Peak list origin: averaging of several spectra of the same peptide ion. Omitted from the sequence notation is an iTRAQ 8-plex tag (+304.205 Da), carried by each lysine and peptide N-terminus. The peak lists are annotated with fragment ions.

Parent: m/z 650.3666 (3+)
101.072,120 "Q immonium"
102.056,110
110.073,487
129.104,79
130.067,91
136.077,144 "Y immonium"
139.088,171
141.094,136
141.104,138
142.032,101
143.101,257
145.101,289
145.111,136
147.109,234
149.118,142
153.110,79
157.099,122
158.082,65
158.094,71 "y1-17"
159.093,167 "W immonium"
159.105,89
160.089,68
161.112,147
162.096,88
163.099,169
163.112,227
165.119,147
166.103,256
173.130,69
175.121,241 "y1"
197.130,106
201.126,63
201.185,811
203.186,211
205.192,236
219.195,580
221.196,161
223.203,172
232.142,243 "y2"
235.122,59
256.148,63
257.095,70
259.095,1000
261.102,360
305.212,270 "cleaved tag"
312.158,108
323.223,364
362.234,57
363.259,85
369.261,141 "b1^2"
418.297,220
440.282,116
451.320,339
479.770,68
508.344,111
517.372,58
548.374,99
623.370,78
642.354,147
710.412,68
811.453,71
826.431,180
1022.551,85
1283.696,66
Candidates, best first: {"KVFAWYQADGR": "90%"}
PTMs: only the fixed ones
Elemental formula: C77[13C]14H137N23[15N]2O22
Calculated monoisotopic mass: 1948.0780 Da
Bond coverage: 3 of 10
Source protein: N-methyl-L-tryptophan oxidase (solA, P40874)

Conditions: Sample origin: Escherichia coli. Peptides were fragmented with HCD.